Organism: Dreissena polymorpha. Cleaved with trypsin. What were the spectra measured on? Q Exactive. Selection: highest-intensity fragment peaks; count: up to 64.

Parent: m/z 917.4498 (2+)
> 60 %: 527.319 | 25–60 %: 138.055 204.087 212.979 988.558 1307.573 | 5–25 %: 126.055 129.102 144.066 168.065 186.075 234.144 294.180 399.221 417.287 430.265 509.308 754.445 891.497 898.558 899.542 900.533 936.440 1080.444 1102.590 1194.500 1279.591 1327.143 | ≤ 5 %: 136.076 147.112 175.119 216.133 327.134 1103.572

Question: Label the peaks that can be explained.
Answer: y1-18 (129.10), y1 (147.11), y2-18 (216.13), y2 (234.14), internal PPV (294.18), y4 (430.27), y5-18 (509.31), y5 (527.32), y8 (754.45), y9 (891.50), y10 (988.56), b11 (1080.44), y11 (1102.59), b13 (1194.50), b14 (1307.57)

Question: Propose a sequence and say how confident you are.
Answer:
- GEGGAC(cam)SLNPHGGLPPVSK 0.99